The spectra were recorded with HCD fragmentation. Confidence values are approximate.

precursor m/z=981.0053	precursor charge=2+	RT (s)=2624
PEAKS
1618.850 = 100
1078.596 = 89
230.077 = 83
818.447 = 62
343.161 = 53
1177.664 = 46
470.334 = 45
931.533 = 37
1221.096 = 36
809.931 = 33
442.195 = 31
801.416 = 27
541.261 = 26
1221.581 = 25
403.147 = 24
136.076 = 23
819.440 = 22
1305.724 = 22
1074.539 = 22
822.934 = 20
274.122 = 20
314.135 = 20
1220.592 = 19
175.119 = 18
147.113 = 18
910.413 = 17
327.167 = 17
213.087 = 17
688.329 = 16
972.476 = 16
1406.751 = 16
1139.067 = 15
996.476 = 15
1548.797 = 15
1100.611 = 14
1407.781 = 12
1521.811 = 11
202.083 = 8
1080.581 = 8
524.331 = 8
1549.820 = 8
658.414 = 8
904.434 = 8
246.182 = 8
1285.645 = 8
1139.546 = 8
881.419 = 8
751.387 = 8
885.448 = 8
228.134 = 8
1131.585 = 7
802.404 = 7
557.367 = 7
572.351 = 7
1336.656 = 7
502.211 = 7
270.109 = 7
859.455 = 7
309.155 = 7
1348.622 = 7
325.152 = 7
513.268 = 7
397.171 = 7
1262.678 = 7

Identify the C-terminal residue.
K, lysine.

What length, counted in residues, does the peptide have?
It contains 17 residues.

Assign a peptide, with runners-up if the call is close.
NDLPDTQVFIC[+57.0215]TSPLLK (very high)

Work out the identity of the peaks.
147.11  y_1
202.08  a_2
213.09  internal PD
228.13  internal QV
230.08  b_2
274.12  internal IC[+57.0215]
314.14  internal PDT
325.15  b_3-H2O
343.16  b_3
442.20  internal PDTQ
470.33  y_4
541.26  internal PDTQV
557.37  y_5
658.41  y_6
688.33  internal PDTQVF
801.42  y_7-NH3
809.93  y_14^2+
818.45  y_7
931.53  y_8
1078.60  y_9
1177.66  y_10
1305.72  y_11
1521.81  y_13
1618.85  y_14

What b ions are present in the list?
b2 and b3.

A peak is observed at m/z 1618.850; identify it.
mz=1618.850; ion=y_14; description=the last 14 residues (PDTQVFICTSPLLK), charge 1+

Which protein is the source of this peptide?
5'(3')-deoxyribonucleotidase, cytosolic type (NT5C, Q8TCD5), residues 88 to 104.

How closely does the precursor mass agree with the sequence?
The mass error is -0.8 ppm, as the calculated m/z is 981.0061.